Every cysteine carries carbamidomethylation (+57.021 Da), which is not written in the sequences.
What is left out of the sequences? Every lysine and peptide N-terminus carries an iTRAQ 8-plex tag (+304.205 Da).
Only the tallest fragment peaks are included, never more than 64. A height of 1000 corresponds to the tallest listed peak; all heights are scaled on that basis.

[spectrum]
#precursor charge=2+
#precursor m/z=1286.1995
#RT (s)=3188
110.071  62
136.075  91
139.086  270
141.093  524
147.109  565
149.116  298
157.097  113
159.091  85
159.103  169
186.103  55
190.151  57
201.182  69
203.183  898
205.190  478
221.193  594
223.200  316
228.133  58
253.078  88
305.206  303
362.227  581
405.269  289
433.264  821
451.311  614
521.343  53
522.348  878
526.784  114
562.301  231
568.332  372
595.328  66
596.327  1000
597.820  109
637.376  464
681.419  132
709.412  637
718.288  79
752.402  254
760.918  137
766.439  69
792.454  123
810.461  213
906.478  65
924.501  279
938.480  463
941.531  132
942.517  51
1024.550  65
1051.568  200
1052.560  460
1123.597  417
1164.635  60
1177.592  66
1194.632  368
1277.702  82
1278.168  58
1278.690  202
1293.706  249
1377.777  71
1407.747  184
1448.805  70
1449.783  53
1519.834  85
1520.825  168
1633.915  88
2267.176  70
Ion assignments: 596.327 b3; 522.348 y2; 433.264 b2; 709.412 b4; 451.311 y1; 362.227 b1; 637.376 y3; 938.480 y5; 1052.560 b7; 1123.597 b8; 568.332 a3; 1194.632 b9; 405.269 a2; 924.501 b6; 752.402 y4; 1293.706 b10; 810.461 b5; 1278.690 y8; 1051.568 y6; 1407.747 b11; 1520.825 b12; 681.419 a4; 792.454 b5-H2O; 136.075 imm. Y; 1633.915 b13; 159.091 imm. W; 1519.834 y11; 1277.702 precursor-NH3^2+; 1377.777 y9; 1448.805 y10; 1177.592 b9-NH3; 906.478 b6-H2O; 1164.635 y7; 228.133 internal-NL
Best candidate: GAYLTNQAAVNLIWDDAK
Confidence: secure, 99%
Modifications: only the fixed ones | Formula: C102[13C]14H183N29[15N]2O34 | Monoisotopic mass: 2570.3954 Da | Source protein: GH5 family protein GH5E (C7M84_015683, A0A423SQ44) | Measured neutral mass: 2570.384 Da | Specificity: one end was not made by the enzyme

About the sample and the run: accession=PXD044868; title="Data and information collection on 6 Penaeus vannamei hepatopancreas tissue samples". Material from Penaeus vannamei was analysed. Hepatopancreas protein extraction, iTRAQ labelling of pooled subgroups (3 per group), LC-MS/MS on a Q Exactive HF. Sample conditions: material: hepatopancreas; treatment: white spot syndrome virus infection; time: 12 h post infection. The protein sample was treated with trypsin for digestion. The data come from Q Exactive HF.